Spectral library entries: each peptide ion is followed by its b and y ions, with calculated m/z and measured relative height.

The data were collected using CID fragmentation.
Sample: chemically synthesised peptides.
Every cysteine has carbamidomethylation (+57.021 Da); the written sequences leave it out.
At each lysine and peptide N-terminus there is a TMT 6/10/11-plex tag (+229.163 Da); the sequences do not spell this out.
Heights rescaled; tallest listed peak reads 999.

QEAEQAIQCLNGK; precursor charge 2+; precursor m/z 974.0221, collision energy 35
358.229	230	b1
376.276	150	y1
433.297	380	y2
474.760	20	y6++
487.271	500	b2
531.302	30	y7++
547.340	340	y3
558.308	340	b3
630.850	40	y9++
660.424	280	y4
687.351	639	b4
730.890	20	y11++
815.410	739	b5
820.455	579	y5
886.447	999	b6
948.513	689	y6
999.531	629	b7
1061.598	519	y7
1127.589	490	b8
1132.635	500	y8
1260.693	390	y9
1287.620	150	b9
1389.736	230	y10
1400.704	160	b10
1460.773	380	y11
1514.747	200	b11
1571.769	120	b12
1589.815	250	y12

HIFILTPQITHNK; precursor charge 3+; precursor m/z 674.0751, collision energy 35
314.192	278	y3++
364.716	166	y4++
367.229	166	b1
370.736	111	b4++
376.276	611	y1
421.258	111	y5++
427.279	166	b5++
477.802	111	b6++
480.313	222	b2
485.288	111	y6++
490.319	833	y2
526.329	111	b7++
533.814	999	y7++
584.338	278	y8++
590.358	222	b8++
627.378	888	y3
640.880	500	y9++
646.900	444	b9++
697.424	222	y10++
728.425	777	y4
740.466	389	b4
765.953	389	b11++
770.956	166	y11++
822.975	500	b12++
827.498	278	y12++
841.509	166	y5
853.550	389	b5
954.597	611	b6
1066.621	278	y7
1179.709	55	b8

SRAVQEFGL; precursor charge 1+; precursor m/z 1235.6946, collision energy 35
473.303	140	b2
544.340	40	b3
643.409	140	b4
771.467	210	b5
900.510	999	b6
919.500	100	y8
1047.578	170	b7
1104.600	390	b8

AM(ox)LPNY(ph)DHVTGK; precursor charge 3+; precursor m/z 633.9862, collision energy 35
301.207	20	b1
376.276	110	y1
385.740	70	y5++
433.297	250	y2
443.253	20	y6++
448.243	70	b2
534.345	999	y3
561.327	90	b3
564.768	40	y7++
621.789	190	y8++
658.380	10	b4
670.316	150	y9++
683.807	430	b9++
726.858	100	y10++
734.331	70	b10++
762.841	30	b11++
770.472	30	y5
772.422	30	b5
800.376	40	y11++
885.499	10	y6
1015.452	30	b6
1130.479	170	b7

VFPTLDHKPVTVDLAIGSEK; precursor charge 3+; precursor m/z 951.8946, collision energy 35
329.239	110	b1
376.276	120	y1
473.792	30	y7++
476.307	180	b2
505.318	60	y2
520.292	20	b7++
531.306	10	y8++
573.360	20	b3
580.840	20	y9++
592.350	100	y3
631.364	20	y10++
649.372	330	y4
674.407	50	b4
698.921	390	b8++
729.424	30	y12++
747.448	60	b9++
762.456	190	y5
787.492	70	b5
796.982	90	b10++
833.493	190	y6
847.506	120	b11++
897.040	100	b12++
902.518	849	b6
908.053	270	y13++
954.553	80	b13++
976.583	999	y14++
1011.095	130	b14++
1034.096	40	y15++
1039.577	80	b7
1046.614	290	b15++
1061.604	100	y8
1090.638	20	y16++
1103.156	230	b16++
1131.667	70	b17++
1141.162	30	y17++
1160.672	60	y9
1175.183	20	b18++
1189.688	280	y18++
1239.704	90	b19++
1261.720	90	y10
1263.223	270	y19++
1360.788	20	y11
1396.835	40	b8
1457.841	370	y12

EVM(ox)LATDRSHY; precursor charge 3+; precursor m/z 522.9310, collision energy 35
182.081	97	y1
281.640	129	y4++
359.213	129	b1
389.678	97	y6++
425.196	64	y7++
458.281	161	b2
481.738	64	y8++
581.310	32	b8++
604.790	32	y10++
605.317	322	b3
624.826	129	b9++
677.300	64	y5
693.356	999	b10++
718.401	193	b4
778.348	387	y6
789.438	32	b5
849.385	97	y7
962.469	32	y8
1005.512	64	b7

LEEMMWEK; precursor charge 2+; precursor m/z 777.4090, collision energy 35
343.254	350	b1
376.276	839	y1
472.297	699	b2
505.318	529	y2
601.339	999	b3
691.398	899	y3
732.380	829	b4
822.438	769	y4
863.420	869	b5
953.479	889	y5
1049.500	430	b6
1082.521	589	y6
1178.542	709	b7
1211.564	689	y7

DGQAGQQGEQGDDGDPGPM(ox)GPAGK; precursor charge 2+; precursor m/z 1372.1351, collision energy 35
433.297	20	y2
530.277	20	b3
601.314	60	b4
658.336	70	b5
786.394	40	b6
902.497	50	y7
914.453	60	b7
915.412	10	y17++
959.518	20	y8
971.474	20	b8
1056.571	999	y9
1100.517	70	b9
1171.598	20	y10
1228.576	250	b10
1285.597	10	b11
1343.646	110	y12
1400.624	150	b12
1515.651	420	b13
1572.672	20	b14
1687.699	869	b15
1829.817	10	y17
1841.774	20	b17

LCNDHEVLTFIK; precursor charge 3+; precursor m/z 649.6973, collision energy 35
376.276	310	y1
435.210	150	b5++
489.360	579	y2
499.732	819	b6++
549.266	999	b7++
605.808	589	b8++
608.369	30	y8++
617.328	10	b3
636.428	370	y3
656.332	90	b9++
729.866	190	b10++
732.355	90	b4
737.476	519	y4
786.408	100	b11++
850.560	240	y5
869.414	60	b5
949.628	100	y6
998.456	20	b6
1078.671	20	y7
1097.525	10	b7

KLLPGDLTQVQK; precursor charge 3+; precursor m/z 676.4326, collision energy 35
294.218	90	b1++
302.205	22	y3++
350.760	247	b2++
376.276	370	y1
407.302	696	b3++
416.758	11	y5++
455.828	34	b4++
473.300	22	y6++
484.339	45	b5++
504.334	528	y2
541.852	999	b6++
559.324	45	y8++
587.428	90	b1
598.394	359	b7++
603.403	483	y3
607.851	157	y9++
648.918	719	b8++
664.393	157	y10++
700.512	90	b2
712.948	348	b9++
720.935	34	y11++
731.461	168	y4
762.482	606	b10++
813.596	314	b3
826.511	168	b11++
832.509	112	y5
945.593	168	y6
1060.620	11	y7
1082.697	56	b6
1195.781	180	b7
1214.694	157	y9
1296.829	34	b8

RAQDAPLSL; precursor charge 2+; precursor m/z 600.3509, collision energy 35
219.134	50	y2
332.218	20	y3
350.701	480	b4++
386.271	160	b1
429.271	130	y4
434.746	260	b6++
457.308	20	b2
491.288	549	b7++
500.308	350	y5
534.804	999	b8++
585.367	100	b3
700.394	679	b4
771.431	210	b5
814.430	10	y8
868.484	20	b6
981.568	100	b7
1068.600	20	b8